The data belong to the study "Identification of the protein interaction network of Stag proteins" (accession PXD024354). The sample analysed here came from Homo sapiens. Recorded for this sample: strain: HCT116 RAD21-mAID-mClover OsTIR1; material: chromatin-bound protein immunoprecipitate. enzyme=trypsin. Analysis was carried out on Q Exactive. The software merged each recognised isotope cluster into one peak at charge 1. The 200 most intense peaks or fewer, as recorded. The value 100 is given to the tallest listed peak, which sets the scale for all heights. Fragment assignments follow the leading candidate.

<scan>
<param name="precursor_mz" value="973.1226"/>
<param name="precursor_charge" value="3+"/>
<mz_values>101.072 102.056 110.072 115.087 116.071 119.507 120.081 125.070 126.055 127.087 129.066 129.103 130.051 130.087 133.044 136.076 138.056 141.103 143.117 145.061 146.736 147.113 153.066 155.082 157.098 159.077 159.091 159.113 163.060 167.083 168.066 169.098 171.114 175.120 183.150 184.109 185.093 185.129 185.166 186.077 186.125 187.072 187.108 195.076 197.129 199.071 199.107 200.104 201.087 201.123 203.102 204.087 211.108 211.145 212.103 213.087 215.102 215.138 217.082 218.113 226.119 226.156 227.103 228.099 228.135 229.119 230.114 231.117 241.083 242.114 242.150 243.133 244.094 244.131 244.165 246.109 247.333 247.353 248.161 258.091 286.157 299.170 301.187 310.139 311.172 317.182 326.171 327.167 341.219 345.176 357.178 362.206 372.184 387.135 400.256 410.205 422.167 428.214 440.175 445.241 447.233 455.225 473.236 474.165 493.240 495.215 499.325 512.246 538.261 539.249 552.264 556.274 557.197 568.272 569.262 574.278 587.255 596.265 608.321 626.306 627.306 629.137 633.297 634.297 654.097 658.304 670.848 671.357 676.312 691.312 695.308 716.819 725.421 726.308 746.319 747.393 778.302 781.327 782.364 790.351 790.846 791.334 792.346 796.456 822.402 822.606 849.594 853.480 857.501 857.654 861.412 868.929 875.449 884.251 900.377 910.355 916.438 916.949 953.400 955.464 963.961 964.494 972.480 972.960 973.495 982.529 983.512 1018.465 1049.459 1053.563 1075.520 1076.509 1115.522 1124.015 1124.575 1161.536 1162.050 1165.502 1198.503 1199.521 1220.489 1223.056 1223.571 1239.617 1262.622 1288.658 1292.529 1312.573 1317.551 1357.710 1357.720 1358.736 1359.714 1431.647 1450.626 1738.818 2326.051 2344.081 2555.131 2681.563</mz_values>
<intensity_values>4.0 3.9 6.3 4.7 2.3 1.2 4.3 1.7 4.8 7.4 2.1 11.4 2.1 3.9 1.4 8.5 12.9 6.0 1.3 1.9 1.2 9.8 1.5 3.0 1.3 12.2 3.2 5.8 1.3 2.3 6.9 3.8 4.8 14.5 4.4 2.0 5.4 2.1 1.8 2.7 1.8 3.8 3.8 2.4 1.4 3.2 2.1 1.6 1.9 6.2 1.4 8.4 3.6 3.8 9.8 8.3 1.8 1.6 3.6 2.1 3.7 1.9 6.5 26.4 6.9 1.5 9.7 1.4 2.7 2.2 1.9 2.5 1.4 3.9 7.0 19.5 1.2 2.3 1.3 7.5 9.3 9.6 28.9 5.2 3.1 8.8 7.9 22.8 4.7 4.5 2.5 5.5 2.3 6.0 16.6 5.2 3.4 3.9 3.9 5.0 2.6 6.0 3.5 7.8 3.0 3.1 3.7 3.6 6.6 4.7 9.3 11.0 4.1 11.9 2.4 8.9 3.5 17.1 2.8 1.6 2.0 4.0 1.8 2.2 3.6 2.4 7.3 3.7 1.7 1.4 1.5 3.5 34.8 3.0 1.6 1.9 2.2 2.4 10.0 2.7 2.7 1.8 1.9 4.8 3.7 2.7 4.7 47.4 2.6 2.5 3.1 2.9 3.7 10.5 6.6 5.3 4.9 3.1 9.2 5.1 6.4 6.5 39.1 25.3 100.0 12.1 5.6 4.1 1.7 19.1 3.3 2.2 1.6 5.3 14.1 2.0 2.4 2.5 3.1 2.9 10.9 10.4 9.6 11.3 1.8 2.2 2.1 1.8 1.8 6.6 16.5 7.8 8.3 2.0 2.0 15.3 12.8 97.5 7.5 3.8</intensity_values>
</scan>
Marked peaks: y1 at 147.113; y2 at 244.165; y3 at 301.187; y4 at 400.256; y5 at 499.325; y7 at 725.421; y8 at 796.456; y9 at 853.480; y10 at 982.529; y11 at 1053.563; y13 at 1239.617; y22^2 at 1124.015; y23 at 2344.081; y24^2 at 1223.056; b2 at 159.077; b3 at 246.109; b4 at 345.176; b5 at 473.236; b6 at 574.278; b14 at 1450.626; y1-18 at 129.103; y1-17 at 130.087; y2-18 at 226.156; y23-18 at 2326.051; b3-18 at 228.099; b4-18 at 327.167; b5-18 at 455.225; b6-18 at 556.274; a3 at 218.113; a4 at 317.182; a5 at 445.241; internal GP-28 at 127.087; internal GA at 129.066; internal AP-28 at 141.103; internal GS at 145.061; internal GP at 155.082; internal VG at 157.098; internal SV-28 at 159.113; internal AP at 169.098; internal TP-28 at 171.114; internal DA at 187.072; internal SV at 187.108; internal ES-18 at 199.071; internal TP at 199.107; internal AE at 201.087; internal EV-28 at 201.123; internal EV-18 at 211.108; internal QT-18 at 212.103; internal VD at 215.102; internal LE-28 at 215.138; internal ES at 217.082; internal GAP at 226.119; internal PE at 227.103; internal VQ at 228.135; internal EV at 229.119; internal QT at 230.114; internal LE at 243.133; internal GSV at 244.131; internal PEV at 326.171; internal VDAA at 357.178; immonium Q at 101.072; immonium E at 102.056; internal QT iso1 at 231.117
Top candidate: TGSVQTPPDLESSEEVDAAEGAPEVVGPK with a sodium ion in place of a proton (+21.982 Da); the site is not settled
Reliability: 0.90
Source protein: Protein ITPRID2 (ITPRID2, P28290)
Precursor neutral mass: 2916.346 Da